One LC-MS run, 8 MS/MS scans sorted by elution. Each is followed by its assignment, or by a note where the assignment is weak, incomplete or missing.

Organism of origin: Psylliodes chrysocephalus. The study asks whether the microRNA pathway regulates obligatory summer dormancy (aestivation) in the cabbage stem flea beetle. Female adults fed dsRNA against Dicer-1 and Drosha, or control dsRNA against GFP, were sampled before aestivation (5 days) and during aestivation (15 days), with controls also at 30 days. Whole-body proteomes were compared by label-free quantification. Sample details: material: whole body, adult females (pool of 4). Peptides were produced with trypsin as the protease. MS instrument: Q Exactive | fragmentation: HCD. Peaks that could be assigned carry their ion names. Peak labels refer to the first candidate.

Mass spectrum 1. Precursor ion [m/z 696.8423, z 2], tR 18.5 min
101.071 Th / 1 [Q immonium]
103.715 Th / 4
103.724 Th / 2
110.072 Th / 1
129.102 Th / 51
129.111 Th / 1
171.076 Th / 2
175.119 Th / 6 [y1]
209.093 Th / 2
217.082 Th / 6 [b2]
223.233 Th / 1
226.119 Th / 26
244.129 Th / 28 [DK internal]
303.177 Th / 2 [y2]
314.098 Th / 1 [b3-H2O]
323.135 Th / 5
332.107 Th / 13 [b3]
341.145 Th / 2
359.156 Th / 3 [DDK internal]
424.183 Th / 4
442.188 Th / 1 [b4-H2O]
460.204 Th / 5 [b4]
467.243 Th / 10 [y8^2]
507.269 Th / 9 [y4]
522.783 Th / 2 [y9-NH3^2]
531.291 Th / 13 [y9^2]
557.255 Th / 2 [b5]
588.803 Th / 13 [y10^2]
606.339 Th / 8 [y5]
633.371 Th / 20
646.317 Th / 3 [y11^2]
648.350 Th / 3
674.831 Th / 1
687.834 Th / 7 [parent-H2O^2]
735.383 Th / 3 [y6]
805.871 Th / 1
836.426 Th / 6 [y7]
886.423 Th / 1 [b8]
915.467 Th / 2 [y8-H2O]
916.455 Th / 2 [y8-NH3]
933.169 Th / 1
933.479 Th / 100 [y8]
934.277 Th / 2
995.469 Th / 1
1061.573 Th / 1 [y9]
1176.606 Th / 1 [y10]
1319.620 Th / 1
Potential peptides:
1. TDDKPTEVGFQR, very strong, 99%
Molecular formula: C59H93N17O22 | Precursor error: +1.4 ppm | Intensity explained: 66% | Bonds covered: 10 of 11 | Species: Psylliodes chrysocephalus

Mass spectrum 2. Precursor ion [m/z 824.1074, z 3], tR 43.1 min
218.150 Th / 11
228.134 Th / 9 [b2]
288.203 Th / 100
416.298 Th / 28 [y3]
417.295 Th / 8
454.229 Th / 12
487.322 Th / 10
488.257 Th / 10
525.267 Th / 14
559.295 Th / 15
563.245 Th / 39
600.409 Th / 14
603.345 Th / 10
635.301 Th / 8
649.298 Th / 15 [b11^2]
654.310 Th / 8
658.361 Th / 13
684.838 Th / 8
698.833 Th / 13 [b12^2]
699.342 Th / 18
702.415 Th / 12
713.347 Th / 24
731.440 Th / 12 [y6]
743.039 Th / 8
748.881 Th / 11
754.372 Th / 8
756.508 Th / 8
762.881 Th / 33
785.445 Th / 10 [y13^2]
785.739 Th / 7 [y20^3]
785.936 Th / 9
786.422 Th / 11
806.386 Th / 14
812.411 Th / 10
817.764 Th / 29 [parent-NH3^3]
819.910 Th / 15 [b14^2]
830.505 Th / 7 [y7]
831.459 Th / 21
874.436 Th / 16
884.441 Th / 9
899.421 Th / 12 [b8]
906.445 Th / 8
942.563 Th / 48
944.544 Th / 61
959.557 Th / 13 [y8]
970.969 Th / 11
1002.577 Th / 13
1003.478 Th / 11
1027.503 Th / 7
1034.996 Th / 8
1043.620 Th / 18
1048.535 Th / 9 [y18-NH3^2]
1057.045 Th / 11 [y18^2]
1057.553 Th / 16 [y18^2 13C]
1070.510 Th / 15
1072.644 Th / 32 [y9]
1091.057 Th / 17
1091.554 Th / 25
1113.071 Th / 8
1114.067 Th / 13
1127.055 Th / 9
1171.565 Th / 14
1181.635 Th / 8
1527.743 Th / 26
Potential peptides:
1. INQNDADKFNHVLEVTVDLRK via the M+2 peak, strong, 90%
Molecular formula: C107H174N32O35 | Intensity explained: 23% | Bonds covered: 10 of 20 | Species: Psylliodes chrysocephalus

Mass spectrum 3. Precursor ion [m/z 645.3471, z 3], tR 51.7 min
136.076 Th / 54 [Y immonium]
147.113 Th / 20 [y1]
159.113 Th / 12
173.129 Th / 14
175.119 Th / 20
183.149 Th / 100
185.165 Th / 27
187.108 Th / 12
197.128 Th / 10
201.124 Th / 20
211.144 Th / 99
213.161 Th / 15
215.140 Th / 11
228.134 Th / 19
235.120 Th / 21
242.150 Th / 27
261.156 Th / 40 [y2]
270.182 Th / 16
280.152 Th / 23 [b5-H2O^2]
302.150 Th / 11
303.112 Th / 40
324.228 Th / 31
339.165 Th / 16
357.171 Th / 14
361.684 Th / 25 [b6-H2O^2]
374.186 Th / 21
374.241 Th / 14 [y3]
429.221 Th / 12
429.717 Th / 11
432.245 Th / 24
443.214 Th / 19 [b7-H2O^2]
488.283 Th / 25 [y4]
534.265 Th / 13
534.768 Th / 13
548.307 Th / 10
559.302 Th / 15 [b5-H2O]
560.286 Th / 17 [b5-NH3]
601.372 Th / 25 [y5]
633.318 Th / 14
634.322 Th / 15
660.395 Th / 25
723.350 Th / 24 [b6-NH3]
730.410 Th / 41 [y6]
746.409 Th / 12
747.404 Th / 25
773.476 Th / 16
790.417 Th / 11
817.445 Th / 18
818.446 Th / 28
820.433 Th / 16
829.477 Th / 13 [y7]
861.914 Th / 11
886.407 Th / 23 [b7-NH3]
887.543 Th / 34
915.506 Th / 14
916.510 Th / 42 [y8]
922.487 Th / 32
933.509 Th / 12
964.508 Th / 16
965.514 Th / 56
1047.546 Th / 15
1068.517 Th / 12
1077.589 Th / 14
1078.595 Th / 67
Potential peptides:
1. QTIPHYYLSVEININK via the M+2 peak, very strong, 98%
Molecular formula: C89H138N22O26 | Intensity explained: 28% | Bonds covered: 8 of 15 | Species: Psylliodes chrysocephalus

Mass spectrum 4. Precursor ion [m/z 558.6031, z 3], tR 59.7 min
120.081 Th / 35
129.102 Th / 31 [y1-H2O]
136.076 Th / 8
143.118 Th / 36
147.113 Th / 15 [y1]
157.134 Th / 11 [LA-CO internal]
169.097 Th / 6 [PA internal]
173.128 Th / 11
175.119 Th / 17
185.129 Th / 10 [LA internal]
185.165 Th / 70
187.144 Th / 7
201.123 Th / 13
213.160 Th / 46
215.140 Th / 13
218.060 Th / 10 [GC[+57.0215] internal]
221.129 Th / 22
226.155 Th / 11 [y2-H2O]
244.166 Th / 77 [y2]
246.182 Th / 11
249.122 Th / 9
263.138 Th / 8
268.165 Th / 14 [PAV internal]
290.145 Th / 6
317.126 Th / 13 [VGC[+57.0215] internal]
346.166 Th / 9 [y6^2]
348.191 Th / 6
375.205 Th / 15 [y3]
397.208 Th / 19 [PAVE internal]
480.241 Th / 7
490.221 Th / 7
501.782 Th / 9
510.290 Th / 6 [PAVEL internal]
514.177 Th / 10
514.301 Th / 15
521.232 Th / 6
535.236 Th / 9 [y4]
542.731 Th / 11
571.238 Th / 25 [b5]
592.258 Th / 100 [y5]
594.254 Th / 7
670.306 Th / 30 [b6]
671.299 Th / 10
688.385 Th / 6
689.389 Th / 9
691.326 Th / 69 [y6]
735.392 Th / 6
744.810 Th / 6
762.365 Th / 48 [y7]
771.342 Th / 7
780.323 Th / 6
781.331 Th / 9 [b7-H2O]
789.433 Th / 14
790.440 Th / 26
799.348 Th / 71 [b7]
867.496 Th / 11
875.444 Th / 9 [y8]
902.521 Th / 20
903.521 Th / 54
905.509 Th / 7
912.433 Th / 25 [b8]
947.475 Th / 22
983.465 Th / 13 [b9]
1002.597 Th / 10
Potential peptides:
1. C[+39.9949]MKPAVELAVGC[+57.0215]MPK, moderate, 70%

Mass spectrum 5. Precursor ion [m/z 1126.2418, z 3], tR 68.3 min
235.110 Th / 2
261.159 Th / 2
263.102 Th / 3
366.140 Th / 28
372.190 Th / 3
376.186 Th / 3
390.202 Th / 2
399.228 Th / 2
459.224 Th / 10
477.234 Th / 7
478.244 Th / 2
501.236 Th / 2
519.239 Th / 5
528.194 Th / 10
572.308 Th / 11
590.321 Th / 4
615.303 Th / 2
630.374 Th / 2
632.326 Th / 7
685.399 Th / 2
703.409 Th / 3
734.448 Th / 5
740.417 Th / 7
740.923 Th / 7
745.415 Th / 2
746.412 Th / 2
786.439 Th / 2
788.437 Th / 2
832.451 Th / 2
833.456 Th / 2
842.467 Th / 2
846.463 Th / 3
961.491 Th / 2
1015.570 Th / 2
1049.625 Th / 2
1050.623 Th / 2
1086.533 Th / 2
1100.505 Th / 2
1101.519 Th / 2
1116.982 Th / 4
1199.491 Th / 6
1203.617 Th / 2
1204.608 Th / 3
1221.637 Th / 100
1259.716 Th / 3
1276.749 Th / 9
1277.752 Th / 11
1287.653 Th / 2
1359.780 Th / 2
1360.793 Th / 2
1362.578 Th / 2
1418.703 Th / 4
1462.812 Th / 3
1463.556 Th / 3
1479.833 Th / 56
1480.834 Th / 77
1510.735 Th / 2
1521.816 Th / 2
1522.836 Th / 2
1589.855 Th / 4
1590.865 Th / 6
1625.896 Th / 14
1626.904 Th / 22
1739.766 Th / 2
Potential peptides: no confident match

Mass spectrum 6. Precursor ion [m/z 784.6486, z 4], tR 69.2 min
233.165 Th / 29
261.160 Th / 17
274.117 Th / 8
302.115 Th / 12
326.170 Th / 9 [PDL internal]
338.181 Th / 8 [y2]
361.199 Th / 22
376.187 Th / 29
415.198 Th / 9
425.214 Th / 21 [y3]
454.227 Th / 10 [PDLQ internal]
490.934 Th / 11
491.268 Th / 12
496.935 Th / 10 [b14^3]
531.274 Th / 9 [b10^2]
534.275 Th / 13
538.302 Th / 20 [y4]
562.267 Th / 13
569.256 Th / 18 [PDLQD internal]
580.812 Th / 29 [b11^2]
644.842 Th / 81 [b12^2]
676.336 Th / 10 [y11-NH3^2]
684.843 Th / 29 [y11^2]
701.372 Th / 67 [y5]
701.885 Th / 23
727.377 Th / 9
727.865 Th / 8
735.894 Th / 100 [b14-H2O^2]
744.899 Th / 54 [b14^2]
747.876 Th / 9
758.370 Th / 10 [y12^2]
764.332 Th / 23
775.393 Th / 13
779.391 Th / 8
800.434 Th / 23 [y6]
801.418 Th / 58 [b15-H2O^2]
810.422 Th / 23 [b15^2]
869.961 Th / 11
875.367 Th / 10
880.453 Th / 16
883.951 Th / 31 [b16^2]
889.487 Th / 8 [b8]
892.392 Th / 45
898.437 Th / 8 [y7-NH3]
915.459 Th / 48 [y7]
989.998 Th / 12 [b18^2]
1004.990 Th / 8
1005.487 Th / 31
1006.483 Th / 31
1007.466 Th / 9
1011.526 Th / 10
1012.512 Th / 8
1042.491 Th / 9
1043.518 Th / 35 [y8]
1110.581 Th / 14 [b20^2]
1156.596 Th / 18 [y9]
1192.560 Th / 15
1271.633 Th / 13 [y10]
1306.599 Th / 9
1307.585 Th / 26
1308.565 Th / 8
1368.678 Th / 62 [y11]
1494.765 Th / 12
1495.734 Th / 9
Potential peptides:
1. RPIVQAHSN[+0.9840]GVQISMFPDLQDVYLSYR via the M+1 peak, strong, 90%
Molecular formula: C140H216N38O42S | Intensity explained: 61% | Bonds covered: 16 of 26 | Species: Psylliodes chrysocephalus

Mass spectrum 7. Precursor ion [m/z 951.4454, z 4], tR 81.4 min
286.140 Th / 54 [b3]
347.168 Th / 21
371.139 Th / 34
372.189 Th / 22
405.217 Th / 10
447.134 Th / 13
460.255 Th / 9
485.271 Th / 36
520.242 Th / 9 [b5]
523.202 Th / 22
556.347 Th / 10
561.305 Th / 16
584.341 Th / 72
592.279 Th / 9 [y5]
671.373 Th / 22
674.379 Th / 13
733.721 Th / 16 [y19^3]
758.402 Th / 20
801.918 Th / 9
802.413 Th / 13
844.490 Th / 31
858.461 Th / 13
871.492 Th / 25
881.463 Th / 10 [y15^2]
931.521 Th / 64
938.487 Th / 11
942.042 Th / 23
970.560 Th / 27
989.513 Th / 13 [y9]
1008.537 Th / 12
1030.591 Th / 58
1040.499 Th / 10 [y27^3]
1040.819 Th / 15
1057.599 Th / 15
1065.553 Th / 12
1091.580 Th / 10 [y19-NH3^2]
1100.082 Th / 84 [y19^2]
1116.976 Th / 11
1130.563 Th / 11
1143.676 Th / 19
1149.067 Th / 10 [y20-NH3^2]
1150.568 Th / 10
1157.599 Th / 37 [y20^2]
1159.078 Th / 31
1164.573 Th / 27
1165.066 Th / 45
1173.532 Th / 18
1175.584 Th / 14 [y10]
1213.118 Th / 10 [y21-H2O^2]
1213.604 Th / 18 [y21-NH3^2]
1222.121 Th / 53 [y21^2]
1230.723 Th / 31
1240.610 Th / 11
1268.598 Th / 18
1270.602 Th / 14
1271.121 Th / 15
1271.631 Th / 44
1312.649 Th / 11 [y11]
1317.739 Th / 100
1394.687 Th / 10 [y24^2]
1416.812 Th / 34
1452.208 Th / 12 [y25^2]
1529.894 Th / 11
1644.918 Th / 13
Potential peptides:
1. ADVFSYSEDDMVEDPNLIQHLAHWGINIANMEK via the M+1 peak, strong, 90%
Molecular formula: C167H249N43O55S2 | Intensity explained: 26% | Bonds covered: 13 of 32 | Species: Psylliodes chrysocephalus

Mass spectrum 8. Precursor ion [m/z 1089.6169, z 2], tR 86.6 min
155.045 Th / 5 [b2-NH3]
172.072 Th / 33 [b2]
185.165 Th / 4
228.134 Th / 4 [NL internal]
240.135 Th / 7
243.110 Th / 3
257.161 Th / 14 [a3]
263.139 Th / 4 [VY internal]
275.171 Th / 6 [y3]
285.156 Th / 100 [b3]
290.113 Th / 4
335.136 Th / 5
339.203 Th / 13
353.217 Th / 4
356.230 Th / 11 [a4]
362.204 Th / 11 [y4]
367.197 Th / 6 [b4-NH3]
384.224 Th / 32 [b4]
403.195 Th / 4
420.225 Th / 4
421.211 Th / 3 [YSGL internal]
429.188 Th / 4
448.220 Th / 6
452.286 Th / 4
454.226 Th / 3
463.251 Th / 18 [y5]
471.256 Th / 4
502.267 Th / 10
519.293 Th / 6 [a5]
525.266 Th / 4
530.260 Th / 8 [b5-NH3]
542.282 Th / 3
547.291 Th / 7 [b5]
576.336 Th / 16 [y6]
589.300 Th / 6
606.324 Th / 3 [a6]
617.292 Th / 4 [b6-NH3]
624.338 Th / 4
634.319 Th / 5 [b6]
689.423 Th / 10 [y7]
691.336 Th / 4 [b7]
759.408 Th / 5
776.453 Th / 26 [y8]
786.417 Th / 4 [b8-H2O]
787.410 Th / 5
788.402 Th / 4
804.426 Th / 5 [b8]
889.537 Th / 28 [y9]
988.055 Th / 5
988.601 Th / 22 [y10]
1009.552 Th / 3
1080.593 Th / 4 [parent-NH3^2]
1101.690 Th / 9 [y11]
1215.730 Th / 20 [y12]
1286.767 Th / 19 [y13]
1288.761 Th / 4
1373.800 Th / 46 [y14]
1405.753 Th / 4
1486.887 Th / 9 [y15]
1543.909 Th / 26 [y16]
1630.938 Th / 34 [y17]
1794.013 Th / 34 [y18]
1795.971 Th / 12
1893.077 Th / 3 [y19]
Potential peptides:
1. GNLVYSGLSANLVLSLLTSGAK via the M+1 peak, very strong, 99%
Molecular formula: C97H165N25O31 | Intensity explained: 82% | Bonds covered: 18 of 21 | Species: Psylliodes chrysocephalus